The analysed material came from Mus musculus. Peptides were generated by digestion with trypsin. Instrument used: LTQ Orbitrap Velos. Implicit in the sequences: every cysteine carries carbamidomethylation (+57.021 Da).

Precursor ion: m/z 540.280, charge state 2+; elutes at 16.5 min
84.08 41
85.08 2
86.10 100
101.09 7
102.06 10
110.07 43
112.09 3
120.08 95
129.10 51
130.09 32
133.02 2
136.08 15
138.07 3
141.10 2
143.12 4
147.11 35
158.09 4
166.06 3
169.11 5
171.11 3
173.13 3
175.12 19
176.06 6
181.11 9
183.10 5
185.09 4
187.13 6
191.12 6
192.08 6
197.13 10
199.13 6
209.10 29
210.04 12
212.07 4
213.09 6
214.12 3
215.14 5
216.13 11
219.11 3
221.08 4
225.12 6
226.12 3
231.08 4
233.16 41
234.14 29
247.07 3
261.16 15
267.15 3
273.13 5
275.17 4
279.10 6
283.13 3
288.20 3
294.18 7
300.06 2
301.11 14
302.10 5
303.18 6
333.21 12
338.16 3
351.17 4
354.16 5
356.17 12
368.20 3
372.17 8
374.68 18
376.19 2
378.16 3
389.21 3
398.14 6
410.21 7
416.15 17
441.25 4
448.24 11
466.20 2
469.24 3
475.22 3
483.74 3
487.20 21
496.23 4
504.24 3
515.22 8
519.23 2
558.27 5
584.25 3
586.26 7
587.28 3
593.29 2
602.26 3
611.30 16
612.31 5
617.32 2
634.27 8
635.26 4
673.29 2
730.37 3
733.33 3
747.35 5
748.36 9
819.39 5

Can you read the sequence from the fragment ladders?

Taking the precursor at m/z 540.280 with its charge of 2+, we get a neutral mass of 1078.545 Da.

Starting from water plus a proton (19.018), the y series reads from the C-terminus:
y1 147.11: +128.09 = K
y2 234.14: +87.03 = S
y3 333.21: +99.07 = V
y4 448.24: +115.03 = D
y5 611.30: +163.06 = Y
y6 748.36: +137.06 = H
y7 819.39: +71.03 = A
Step from the last y ion to MH+: 260.16 = tentatively F + L/I, order unknown

For the b series, read from the N-terminus and start from a proton (1.007):
b2 261.16: +260.15 = tentatively F + L/I, order unknown
b(n) 747.35: +486.19 = a gap (residues unknown)
Whole peptide (MH+, less water) minus the last b ion: 314.19 = tentatively K + W, order unknown

Putting the steps together: <gap 260.15>AHYDVSK. This is not a full sequence.

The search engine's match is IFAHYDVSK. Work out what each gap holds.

IF accounts for the 260.15 gap (calc. 260.152).
Peptide mass: 1078.545 Da (calculated).

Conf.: 0.99
Identified fragments: 86.10: Imm-L/I, 120.08: Imm-F, 110.07: Imm-H, 233.16: a2, 147.11: y1, 130.09: y1-NH3, 234.14: y2, 209.10: internal-AH, 487.20: internal-AHYD, 374.68: y6++, 416.15: internal-HYD, 611.30: y5, 136.08: Imm-Y, 261.16: b2, 333.21: y3, 356.17: internal-FAH, 448.24: y4, 216.13: y2-H2O, 748.36: y6, 181.11: internal-AH-CO, 515.22: internal-HYDV, 410.21: y7++, 191.12: internal-FA-CO, 279.10: internal-YD, 747.35: b6, 819.39: y7, 483.74: y8++, 378.16: internal-YDV, 219.11: internal-FA, 475.22: y8-NH3++, 519.23: internal-FAHY, 593.29: y5-H2O